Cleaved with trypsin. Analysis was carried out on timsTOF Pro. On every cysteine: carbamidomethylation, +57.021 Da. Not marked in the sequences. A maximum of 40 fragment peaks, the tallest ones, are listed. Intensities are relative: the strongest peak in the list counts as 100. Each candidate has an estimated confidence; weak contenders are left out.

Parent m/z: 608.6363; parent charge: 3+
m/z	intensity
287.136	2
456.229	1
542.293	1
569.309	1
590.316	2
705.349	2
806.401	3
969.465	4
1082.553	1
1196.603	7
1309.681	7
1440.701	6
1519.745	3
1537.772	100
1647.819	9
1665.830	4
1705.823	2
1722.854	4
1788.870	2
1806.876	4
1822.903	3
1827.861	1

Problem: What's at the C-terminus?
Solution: K, that is, lysine.

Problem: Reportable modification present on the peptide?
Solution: No, there is none to report.

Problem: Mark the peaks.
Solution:
m/z 1537.772: y13
m/z 1647.819: y14-H2O
m/z 1309.681: y11
m/z 1196.603: y10
m/z 1440.701: y12
m/z 1722.854: y15
m/z 969.465: y8
m/z 1665.830: y14
m/z 1519.745: b13
m/z 806.401: y7
m/z 1705.823: y15-NH3
m/z 705.349: y6
m/z 287.136: b3
m/z 569.309: internal PMINL
m/z 456.229: internal PMIN
m/z 1082.553: y9

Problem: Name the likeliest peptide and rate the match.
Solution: TGQPMINLYTDRETGK, 0.99

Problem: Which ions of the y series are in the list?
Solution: y6, y7, y8, y9, y10, y11, y12, y13, y14 and y15.

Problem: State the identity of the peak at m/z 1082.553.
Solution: The ion observed at m/z 1082.553 is y9. It represents the last 9 residues (LYTDRETGK), charge 1+.

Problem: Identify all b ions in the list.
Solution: b3 and b13.